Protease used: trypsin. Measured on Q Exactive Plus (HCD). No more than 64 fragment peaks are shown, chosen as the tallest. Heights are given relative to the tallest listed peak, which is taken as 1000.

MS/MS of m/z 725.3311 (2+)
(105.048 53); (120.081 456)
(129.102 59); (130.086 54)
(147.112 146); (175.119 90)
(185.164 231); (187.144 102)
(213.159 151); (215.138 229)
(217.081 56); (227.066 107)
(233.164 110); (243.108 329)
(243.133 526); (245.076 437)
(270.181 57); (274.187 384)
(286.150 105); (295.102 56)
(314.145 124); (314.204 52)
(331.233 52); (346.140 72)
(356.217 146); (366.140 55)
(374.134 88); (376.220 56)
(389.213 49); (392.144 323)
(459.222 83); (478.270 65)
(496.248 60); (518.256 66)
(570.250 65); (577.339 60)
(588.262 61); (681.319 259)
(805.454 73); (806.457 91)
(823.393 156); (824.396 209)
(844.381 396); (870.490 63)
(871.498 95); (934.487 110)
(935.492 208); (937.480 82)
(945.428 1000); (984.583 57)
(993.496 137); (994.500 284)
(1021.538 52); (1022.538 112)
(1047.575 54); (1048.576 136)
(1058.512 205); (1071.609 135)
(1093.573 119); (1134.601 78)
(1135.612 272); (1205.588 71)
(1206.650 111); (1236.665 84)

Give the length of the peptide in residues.
11 residues in total.

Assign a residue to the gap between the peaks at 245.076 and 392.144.
The interval measures 147.068 and matches phenylalanine (F), residue mass 147.068.

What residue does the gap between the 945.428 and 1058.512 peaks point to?
The gap is 113.084, which matches leucine or isoleucine (L/I), residue mass 113.084.

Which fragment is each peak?
F immonium at 120.081, y1 at 175.119, internal IT-CO at 187.144, internal IT at 215.138, a2 at 217.081, b2-H2O at 227.066, b2 at 245.076, y2 at 274.187, b3-H2O at 374.134, y3 at 389.213, b3 at 392.144, y4 at 518.256, b5-H2O at 588.262, y5 at 681.319, y6 at 844.381, y7 at 945.428, y8 at 1058.512, y9 at 1205.588

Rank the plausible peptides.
{"EDFITYYEDVR": "confident, 99%"}

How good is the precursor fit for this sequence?
m/z (calc) = 725.3303; error = +1.2 ppm.